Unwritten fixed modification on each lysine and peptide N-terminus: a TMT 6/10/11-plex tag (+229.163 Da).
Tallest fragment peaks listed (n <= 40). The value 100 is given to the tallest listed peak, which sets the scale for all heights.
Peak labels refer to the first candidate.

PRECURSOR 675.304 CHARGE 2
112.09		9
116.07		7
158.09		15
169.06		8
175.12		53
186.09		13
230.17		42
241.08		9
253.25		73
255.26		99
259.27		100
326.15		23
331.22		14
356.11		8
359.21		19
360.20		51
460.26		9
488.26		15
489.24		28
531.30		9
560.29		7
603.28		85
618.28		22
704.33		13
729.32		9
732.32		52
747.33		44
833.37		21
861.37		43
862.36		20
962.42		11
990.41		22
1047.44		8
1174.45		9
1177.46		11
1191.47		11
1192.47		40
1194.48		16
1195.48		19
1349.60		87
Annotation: 1349.60: precursor, 603.28: b3, 175.12: y1, 732.32: b4, 360.20: y3, 747.33: y6, 861.37: b5, 230.17: intact tag, 489.24: y4, 618.28: y5, 990.41: b6, 833.37: a5, 862.36: y7, 359.21: b1, 158.09: y1-NH3, 488.26: b2, 331.22: a1, 704.33: a4, 186.09: internal-GQ, 962.42: a6, 729.32: y6-H2O, 112.09: immonium R-NH3, 460.26: a2, 1047.44: b7
ID: EEDEEEGQR
Confidence: 99%
Other possibilities: -
PTMs: only the fixed ones
Explained intensity: 61%
Cleavages seen: 8 of 8
Order not fixed by the main ion series: none

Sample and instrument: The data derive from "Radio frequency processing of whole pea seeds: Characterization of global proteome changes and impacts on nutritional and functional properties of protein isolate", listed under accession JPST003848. The sample derives from Lathyrus oleraceus subsp. oleraceus. Sample conditions: material: seed protein isolate. Digestion: trypsin. The mass spectrometer was Q Exactive.